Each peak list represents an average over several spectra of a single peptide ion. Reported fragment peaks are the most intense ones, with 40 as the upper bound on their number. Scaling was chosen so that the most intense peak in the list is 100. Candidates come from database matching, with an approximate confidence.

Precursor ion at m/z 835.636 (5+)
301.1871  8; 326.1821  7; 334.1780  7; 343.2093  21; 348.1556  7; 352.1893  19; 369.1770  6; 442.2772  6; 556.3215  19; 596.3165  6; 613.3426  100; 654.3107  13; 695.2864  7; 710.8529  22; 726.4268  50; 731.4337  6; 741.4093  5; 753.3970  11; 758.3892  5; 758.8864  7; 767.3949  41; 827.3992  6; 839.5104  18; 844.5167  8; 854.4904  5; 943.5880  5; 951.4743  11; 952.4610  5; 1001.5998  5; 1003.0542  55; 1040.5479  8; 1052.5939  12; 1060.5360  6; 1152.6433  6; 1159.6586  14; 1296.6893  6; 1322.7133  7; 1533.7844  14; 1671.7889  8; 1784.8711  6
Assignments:
613.3426,y6+
726.4268,y7+
767.3949,b13++
710.8529,b12++
343.2093,y3+
556.3215,y5+
839.5104,y8+
1533.7844,b13+
654.3107,b11++
326.1821,y3-NH3+
758.8864,b13-NH3++
695.2864,b5+
1060.5360,b19++
596.3165,b16+++
369.1770,internal-PVGD
442.2772,y4+
Candidate sequences:
1. HWDQQKQAGIDLLPVGDFAWYDHVLTTSLLLGNVPAR (confidence 90%)
Calculated monoisotopic mass: 4173.1436 Da; Share of listed intensity explained: 59%; Source protein: 5-methyltetrahydropteroyltriglutamate--homocysteine methyltransferase (metE, P25665); Position in protein: 47-83; Protein's organism: Escherichia coli

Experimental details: The sample material stems from Escherichia coli. Precursors were fragmented using HCD.